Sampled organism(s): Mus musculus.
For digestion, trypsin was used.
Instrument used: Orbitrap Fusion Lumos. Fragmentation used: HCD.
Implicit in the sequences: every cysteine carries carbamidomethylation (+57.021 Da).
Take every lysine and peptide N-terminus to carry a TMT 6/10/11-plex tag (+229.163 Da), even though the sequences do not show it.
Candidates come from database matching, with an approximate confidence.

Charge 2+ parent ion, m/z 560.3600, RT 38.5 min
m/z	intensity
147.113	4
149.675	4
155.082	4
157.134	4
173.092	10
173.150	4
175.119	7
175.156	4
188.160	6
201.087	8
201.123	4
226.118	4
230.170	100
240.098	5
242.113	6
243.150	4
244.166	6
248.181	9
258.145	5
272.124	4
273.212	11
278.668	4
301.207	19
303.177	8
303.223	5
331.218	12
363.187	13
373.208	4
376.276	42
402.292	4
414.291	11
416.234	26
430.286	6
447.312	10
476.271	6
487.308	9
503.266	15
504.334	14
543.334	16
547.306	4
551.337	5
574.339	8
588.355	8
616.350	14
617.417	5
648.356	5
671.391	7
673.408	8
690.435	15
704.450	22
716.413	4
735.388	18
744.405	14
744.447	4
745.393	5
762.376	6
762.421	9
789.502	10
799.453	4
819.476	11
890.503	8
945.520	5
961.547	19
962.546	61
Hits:
  TVGSVAK: 98%
Modifications: only the fixed ones; Formula: C44[13C]8H92N10[15N]2O14; Mass error: -0.9 ppm; Share of listed intensity explained: 32%; Precursor neutral mass: 1118.705 Da; Cleavage: one end was not made by the enzyme; Order not shown by the fragments: none
Explained peaks: 230.170 = intact tag; 376.276 = y1; 690.435 = y5; 331.218 = b1; 447.312 = y2; 789.502 = y6; 487.308 = b3; 673.408 = b5; 574.339 = b4; 430.286 = b2; 303.223 = a1; 744.447 = b6; 402.292 = a2